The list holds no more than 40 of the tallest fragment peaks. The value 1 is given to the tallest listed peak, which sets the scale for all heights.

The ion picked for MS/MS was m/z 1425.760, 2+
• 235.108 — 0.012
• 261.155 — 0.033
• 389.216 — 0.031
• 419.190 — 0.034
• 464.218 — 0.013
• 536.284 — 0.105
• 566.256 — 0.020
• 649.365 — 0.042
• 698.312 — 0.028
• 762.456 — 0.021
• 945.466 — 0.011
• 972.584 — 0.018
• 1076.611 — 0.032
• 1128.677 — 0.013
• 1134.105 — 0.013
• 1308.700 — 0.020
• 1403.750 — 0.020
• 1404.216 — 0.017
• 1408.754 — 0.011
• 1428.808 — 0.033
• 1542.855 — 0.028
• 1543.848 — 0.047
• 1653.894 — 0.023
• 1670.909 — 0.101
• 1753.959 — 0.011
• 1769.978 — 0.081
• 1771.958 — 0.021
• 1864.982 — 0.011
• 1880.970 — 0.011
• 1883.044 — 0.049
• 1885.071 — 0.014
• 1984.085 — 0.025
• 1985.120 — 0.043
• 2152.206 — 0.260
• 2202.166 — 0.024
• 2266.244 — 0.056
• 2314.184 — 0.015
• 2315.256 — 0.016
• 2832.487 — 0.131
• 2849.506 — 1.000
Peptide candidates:
- AYTTFNPATLVQNWNRPILIFQGGK selected as M+1 (confidence 99%)
Calculated monoisotopic mass: 2848.5024 Da
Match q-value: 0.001
Fragment matches: 261.16 = y3 +GGK | 389.22 = y4 +Q | 536.28 = y5 +F | 649.37 = y6 +I | 762.46 = y7 +L | 972.58 = y9 +PI | 1128.68 = y10 +R | 1428.81 = y12 +WN | 1542.86 = y13 +N | 1670.91 = y14 +Q | 1769.98 = y15 +V | 1883.04 = y16 +L | 1984.09 = y17 +T | 2152.21 = y19 +PA | 1076.61 = y19²⁺ | 2266.24 = y20 +N | 235.11 = b2 +AY | 698.31 = b6 | 1653.89 = y14-NH3 | 419.19 = b4-H2O | 566.26 = b5-H2O | 2849.51 = precursor | 1543.85 = y13 iso1

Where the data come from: In terms of species, the sample is from Flavobacterium johnsoniae. Experimental condition: strain: CJ1827 (streptomycin-resistant derivative of ATCC 17061); material: cell lysate; medium: Casitone Yeast Extract (CYE); extract: anti-GFP co-immunoprecipitation after DSSO cross-linking. Protease for the digest: trypsin. The experiment used Q Exactive Plus as its mass spectrometer. The peak lists were processed by MaxQuant, which moves fragments of known charge to their 1+ m/z.